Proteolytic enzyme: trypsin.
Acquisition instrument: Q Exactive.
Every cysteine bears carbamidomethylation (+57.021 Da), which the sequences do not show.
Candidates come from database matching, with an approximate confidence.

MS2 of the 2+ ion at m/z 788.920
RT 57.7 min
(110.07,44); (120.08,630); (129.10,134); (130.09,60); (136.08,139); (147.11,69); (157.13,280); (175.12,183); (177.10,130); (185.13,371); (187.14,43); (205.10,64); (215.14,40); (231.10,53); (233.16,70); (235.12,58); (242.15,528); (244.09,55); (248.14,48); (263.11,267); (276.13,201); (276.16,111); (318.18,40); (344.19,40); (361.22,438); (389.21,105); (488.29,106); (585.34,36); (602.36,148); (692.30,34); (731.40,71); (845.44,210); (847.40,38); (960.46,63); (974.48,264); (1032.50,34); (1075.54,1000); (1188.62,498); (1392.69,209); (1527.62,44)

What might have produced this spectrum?
1) IAGFITENENVLTR | 99%

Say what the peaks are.
175.12 (y1); 276.16 (y2); 602.36 (y5); 731.40 (y6); 845.44 (y7); 974.48 (y8); 1075.54 (y9); 1188.62 (y10); 1392.69 (y12); 185.13 (b2); 242.15 (b3); 389.21 (b4); 585.34 (b6-18); 157.13 (a2); 361.22 (a4); 177.10 (int. GF-28); 187.14 (int. IT-28); 205.10 (int. GF); 215.14 (int. IT); 231.10 (int. TE); 244.09 (int. EN); 276.13 (int. AGF); 318.18 (int. GFI); 120.08 (imm F)

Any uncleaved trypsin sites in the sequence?
Zero missed sites.

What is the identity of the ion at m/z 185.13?
Peak at m/z 185.13, assigned b2: the first 2 residues (IA), charge 1+.